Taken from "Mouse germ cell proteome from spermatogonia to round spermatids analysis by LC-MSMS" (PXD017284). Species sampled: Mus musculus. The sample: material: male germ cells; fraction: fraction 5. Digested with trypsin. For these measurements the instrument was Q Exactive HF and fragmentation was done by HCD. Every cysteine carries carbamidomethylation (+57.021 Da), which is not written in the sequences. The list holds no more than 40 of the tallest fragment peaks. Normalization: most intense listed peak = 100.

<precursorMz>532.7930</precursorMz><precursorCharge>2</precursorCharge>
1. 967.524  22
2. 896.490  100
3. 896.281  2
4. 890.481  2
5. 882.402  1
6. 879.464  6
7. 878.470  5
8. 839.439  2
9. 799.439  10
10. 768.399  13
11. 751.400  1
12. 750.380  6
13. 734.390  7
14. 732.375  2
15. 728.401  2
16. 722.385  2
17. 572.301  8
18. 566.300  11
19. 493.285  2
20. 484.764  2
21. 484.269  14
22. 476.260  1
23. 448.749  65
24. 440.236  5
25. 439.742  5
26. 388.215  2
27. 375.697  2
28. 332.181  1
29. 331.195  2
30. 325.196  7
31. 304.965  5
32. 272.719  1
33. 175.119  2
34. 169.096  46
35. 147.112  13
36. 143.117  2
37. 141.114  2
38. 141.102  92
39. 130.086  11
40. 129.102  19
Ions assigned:
129.102: y1-H2O
130.086: y1-NH3
141.102: a2
147.112: y1
169.096: b2
325.196: internal-PAR
331.195: y3
388.215: y4
439.742: y9-H2O^2
440.236: y9-NH3^2
448.749: y9^2
476.260: b5-NH3
484.269: y10^2
493.285: b5
566.300: internal-PARPSG
572.301: y6
728.401: y7
734.390: b8
799.439: y8
879.464: y9-NH3
896.490: y9
967.524: y10
Assignment: PAPARPSGPSK
Est. probability: 0.99
Mods: none | Chemical formula: C46H77N15O14 | Calculated mass: 1063.5774 Da | Error: -5.6 ppm | Intensity explained: 89% | Bonds covered: 8 of 10 | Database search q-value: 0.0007 | Source protein: Coatomer subunit delta (Arcn1, Q5XJY5) | Taxon: Mus musculus | Precursor neutral mass: 1063.571 Da | Cleavage: one end was not made by the enzyme